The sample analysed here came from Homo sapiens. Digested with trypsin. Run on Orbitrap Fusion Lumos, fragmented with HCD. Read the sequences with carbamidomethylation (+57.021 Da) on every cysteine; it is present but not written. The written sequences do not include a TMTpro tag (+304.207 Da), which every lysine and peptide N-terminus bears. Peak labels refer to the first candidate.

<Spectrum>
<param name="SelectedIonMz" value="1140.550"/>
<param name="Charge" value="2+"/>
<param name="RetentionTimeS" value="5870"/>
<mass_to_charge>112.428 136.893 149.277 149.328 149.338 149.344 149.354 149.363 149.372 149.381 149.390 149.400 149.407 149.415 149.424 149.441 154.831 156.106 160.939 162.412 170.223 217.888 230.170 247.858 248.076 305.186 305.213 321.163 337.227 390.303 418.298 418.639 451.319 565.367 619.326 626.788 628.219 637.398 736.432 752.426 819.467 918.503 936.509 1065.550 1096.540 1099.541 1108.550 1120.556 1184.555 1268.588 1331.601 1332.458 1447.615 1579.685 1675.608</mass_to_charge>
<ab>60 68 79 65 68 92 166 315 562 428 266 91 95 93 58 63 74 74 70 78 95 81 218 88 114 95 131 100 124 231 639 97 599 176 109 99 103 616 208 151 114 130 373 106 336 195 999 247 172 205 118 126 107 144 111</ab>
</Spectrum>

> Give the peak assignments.
y1 +K at 451.319 | y2 +W at 637.398 | y3 +D at 752.426 | y5 +PS at 936.509 | y6 +C at 1096.540 | y8 +GD at 1268.588 | b1 +L at 418.298 | b2 +F at 565.367 | b4 +GN at 736.432 | b8 at 1184.555 | y5-18 at 918.503 | b5-64 at 819.467 | b8-64 at 1120.556 | a1 at 390.303 | precursor-64(2+) at 1108.550 | whole tag at 305.213

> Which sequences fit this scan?
LFGNM[Oxidation]EGDCPSDWK (0.99)